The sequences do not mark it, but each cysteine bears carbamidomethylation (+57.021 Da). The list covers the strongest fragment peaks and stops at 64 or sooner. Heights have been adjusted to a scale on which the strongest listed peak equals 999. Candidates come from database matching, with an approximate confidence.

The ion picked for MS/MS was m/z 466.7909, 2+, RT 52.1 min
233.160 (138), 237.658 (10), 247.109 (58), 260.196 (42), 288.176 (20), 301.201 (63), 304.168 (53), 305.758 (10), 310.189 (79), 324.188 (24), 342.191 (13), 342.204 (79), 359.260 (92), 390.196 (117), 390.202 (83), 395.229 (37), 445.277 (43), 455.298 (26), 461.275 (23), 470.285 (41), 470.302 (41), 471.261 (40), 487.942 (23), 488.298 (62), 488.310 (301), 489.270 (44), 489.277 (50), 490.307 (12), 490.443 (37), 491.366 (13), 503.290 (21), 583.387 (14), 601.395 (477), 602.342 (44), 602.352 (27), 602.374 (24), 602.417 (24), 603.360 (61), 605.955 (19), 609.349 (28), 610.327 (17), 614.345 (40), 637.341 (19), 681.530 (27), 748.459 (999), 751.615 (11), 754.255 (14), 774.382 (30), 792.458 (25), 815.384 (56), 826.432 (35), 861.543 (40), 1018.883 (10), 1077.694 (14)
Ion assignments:
| m/z | ion |
|---|---|
| 260.196 | y2 |
| 359.260 | y3 |
| 488.310 | y4 |
| 601.395 | y5 |
| 301.201 | y5^2 |
| 748.459 | y6 |
| 861.543 | y7 |
| 445.277 | b4 |
| 470.302 | y4-H2O |
| 583.387 | y5-H2O |
| 342.204 | int(IEV) |
| 390.202 | int(FIE) |
| 489.270 | int(FIEV) |
Best candidate: ALFIEVLK [firm]
Formula: C46H77N9O11
Error: -7.5 ppm
Explained intensity: 62%
Protein match: Aminopeptidase (NEF87_003113, A0ABY6HTI4)
Protein positions: 40-47
Precursor neutral mass: 931.567 Da
Order not shown by the fragments: L7-K8

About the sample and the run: Species of origin: Candidatus Lokiarchaeum ossiferum. Conditions of this sample: material: formaldehyde-crosslinked cell lysate; treatment: IgG beads (control); extract: immunoprecipitation, on-bead digest. The sample was digested using trypsin. Recorded on timsTOF HT.